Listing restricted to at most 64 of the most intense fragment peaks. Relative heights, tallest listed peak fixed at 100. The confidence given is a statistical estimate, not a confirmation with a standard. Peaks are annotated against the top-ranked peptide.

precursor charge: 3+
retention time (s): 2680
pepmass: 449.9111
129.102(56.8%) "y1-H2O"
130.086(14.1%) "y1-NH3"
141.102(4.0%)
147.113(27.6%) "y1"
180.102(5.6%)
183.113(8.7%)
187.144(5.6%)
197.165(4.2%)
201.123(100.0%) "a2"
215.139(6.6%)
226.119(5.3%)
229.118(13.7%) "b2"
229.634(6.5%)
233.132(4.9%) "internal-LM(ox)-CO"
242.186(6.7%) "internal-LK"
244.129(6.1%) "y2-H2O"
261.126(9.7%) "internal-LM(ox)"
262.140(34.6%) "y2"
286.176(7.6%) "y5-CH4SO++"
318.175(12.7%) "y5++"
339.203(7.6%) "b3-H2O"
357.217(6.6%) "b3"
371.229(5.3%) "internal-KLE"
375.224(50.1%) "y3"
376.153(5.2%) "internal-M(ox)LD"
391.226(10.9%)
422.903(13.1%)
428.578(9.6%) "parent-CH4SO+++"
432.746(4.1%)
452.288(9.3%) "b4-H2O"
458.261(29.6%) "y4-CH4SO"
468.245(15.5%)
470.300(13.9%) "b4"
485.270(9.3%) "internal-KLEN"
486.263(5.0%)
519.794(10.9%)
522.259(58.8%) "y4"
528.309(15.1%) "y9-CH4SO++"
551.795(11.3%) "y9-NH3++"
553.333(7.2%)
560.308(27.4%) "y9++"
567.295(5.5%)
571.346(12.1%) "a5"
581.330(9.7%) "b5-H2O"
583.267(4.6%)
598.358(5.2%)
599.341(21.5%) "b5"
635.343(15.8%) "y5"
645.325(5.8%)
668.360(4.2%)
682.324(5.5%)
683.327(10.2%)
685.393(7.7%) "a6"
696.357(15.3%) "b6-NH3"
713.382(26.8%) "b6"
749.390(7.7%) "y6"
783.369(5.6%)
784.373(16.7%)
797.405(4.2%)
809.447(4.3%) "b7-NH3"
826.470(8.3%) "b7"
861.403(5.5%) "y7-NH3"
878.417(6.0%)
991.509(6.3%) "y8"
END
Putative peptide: DLKLENLM(ox)LDK, 0.50; DIKLENLM(ox)LDK, 0.50
Leucine and isoleucine cannot be told apart here.

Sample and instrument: Sample species: Homo sapiens. Digestion enzyme: trypsin. Fragmentation was carried out by HCD.